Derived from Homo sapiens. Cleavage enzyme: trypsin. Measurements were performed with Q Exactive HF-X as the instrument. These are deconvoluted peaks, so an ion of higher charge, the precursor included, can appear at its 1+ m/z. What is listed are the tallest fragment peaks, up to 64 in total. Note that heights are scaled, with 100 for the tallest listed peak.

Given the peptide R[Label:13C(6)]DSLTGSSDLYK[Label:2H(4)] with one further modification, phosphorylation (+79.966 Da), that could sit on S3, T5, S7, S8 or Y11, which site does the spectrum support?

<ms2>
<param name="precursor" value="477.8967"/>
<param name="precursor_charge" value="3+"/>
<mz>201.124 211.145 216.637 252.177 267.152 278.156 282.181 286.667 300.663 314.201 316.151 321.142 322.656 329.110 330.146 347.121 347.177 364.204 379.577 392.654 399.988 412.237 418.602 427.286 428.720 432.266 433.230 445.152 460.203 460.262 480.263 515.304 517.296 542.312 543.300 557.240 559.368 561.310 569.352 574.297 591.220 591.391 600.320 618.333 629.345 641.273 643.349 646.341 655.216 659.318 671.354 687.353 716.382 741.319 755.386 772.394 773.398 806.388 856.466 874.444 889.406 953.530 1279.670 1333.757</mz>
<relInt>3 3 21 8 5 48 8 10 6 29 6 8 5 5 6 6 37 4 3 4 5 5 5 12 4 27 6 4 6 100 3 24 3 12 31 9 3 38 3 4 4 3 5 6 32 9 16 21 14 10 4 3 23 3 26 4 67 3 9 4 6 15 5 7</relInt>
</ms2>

Site: S3. Peptide: R[Label:13C(6)]DS[Phospho]LTGSSDLYK[Label:2H(4)]. Localization to S3 is in line with b3 at 445.152 and y8 at 874.444; localization to T5 is not. Localization to S3 is in line with b5(2+) at 330.146, y6 at 716.382 and y7 at 773.398; localization to S7 is not. S3 fits y5 at 629.345, y6 at 716.382 and y7 at 773.398; the alternative, S8, fails to.

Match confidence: almost certain, 99%
Ions assigned: [(278.16, "b2"), (314.20, "y2"), (316.15, "internal SDL"), (321.14, "b5-18(2+)"), (330.15, "b5(2+)"), (347.12, "internal GSSD"), (347.18, "b3-98"), (427.29, "y3"), (428.72, "y8-18(2+)"), (445.15, "b3"), (460.26, "b4-98"), (542.31, "y4"), (561.31, "b5-98"), (618.33, "b6-98"), (629.35, "y5"), (641.27, "b11(2+)"), (716.38, "y6"), (755.39, "y7-18"), (773.40, "y7"), (874.44, "y8")]